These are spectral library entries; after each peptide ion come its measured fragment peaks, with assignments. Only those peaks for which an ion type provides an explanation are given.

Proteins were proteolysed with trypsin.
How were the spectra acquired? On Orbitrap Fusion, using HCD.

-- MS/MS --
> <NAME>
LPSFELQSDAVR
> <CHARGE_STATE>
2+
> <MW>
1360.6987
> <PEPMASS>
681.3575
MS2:
* 120.081 / 8 imm(F)
* 157.097 / 13 int(PS-CO)
* 158.092 / 3 y1-NH3
* 167.081 / 8 int(PS-H2O)
* 175.119 / 14 y1
* 183.149 / 17 a2
* 185.092 / 20 int(PS)
* 207.113 / 8 int(SF-CO)
* 211.144 / 17 b2
* 235.108 / 6 int(SF)
* 274.187 / 4 y2
* 277.119 / 7 int(FE)
* 280.166 / 3 b3-H2O
* 298.177 / 13 b3
* 314.151 / 11 int(PSF-H2O)
* 332.161 / 7 int(PSF)
* 345.225 / 25 y3
* 346.140 / 3 int(SFE-H2O)
* 364.151 / 5 int(SFE)
* 390.201 / 4 int(FEL)
* 460.251 / 8 y4
* 461.204 / 23 int(PSFE)
* 477.232 / 3 int(SFEL)
* 546.288 / 6 a5
* 547.285 / 32 y5
* 574.287 / 14 b5
* 615.814 / 4 y11-H2O²⁺
* 616.313 / 5 y11-H2O²⁺ iso1
* 624.815 / 44 y11²⁺
* 658.318 / 4 y6-NH3
* 675.343 / 52 y6
* 702.348 / 4 int(PSFELQ)
* 788.427 / 63 y7
* 899.460 / 7 y8-H2O
* 917.469 / 48 y8
* 1064.537 / 55 y9
* 1133.563 / 8 y10-H2O
* 1151.569 / 100 y10
* 1248.623 / 19 y11
Estimated confidence: firm

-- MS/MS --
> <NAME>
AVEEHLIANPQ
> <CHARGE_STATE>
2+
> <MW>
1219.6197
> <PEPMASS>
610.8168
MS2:
* 130.050 / 4 y1-NH3
* 143.118 / 6 a2
* 147.076 / 20 y1
* 171.113 / 3 b2
* 223.155 / 1 int(HL-CO)
* 226.119 / 3 y2-H2O
* 227.103 / 10 y2-NH3
* 244.129 / 100 y2
* 251.150 / 3 int(HL)
* 267.109 / 2 int(EH)
* 340.161 / 1 y3-H2O
* 341.146 / 1 y3-NH3
* 358.172 / 2 y3
* 364.234 / 2 int(HLI)
* 378.141 / 2 int(EEH-H2O)
* 380.193 / 3 int(EHL)
* 396.152 / 4 int(EEH)
* 509.236 / 4 int(EEHL)
* 538.262 / 9 a5
* 548.246 / 1 b5-H2O
* 566.257 / 21 b5
* 651.346 / 10 a6
* 661.330 / 2 b6-H2O
* 679.341 / 32 b6
* 764.428 / 2 a7
* 792.425 / 18 b7
* 863.462 / 15 b8
* 949.509 / 2 a9
* 960.478 / 3 b9-NH3
* 977.504 / 14 b9
Estimated confidence: good

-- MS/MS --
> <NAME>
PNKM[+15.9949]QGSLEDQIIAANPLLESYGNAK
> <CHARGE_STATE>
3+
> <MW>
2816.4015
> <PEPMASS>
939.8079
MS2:
* 183.149 / 5 int(PL-CO)
* 211.144 / 8 int(PL)
* 212.103 / 9 b2
* 244.093 / 10 int(DQ)
* 340.199 / 7 b3
* 357.177 / 6 int(DQI)
* 389.215 / 12 y4
* 486.221 / 10 int(LEDQ)
* 501.239 / 7 b9²⁺
* 546.293 / 14 y10²⁺
* 552.281 / 15 y5
* 558.755 / 15 b10²⁺
* 613.779 / 19 b11-H2O²⁺
* 614.273 / 14 b11-NH3²⁺
* 615.299 / 7 b5
* 622.784 / 38 b11²⁺
* 639.311 / 33 y6
* 670.320 / 6 b12-H2O²⁺
* 670.818 / 8 b12-NH3²⁺
* 679.325 / 24 b12²⁺
* 759.351 / 7 b7
* 768.353 / 29 y7
* 863.927 / 7 b16²⁺
* 881.439 / 29 y8
* 994.523 / 12 y9
* 1001.476 / 8 b9
* 1074.553 / 10 y10-NH3
* 1091.576 / 100 y10
* 1205.616 / 42 y11
* 1244.565 / 10 b11
* 1276.654 / 34 y12
* 1293.641 / 7 b12-CH4SO
* 1330.663 / 8 y13-NH3
* 1347.696 / 37 y13
* 1357.643 / 8 b12
* 1460.780 / 19 y14
Estimated confidence: firm

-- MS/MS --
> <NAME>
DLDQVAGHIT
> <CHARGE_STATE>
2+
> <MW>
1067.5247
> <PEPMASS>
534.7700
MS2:
* 110.071 / 10 imm(H)
* 120.066 / 2 y1
* 167.093 / 3 int(GH-CO)
* 195.088 / 12 int(GH)
* 200.139 / 1 int(QV-CO)
* 201.123 / 100 a2
* 223.155 / 3 int(HI-CO)
* 228.135 / 2 int(QV)
* 229.118 / 23 b2
* 244.093 / 16 int(DQ)
* 251.150 / 7 int(HI)
* 266.125 / 27 int(AGH)
* 308.172 / 8 int(GHI)
* 326.135 / 3 b3-H2O
* 343.161 / 3 int(DQV)
* 344.145 / 11 b3
* 365.193 / 11 int(VAGH)
* 370.208 / 9 y3
* 379.208 / 15 int(AGHI)
* 427.230 / 10 y4
* 472.204 / 4 b4
* 475.240 / 2 b9²⁺
* 480.256 / 2 y5-H2O
* 498.267 / 16 y5
* 597.336 / 10 y6
* 707.382 / 3 y7-H2O
* 708.367 / 4 y7-NH3
* 840.418 / 7 y8
Estimated confidence: firm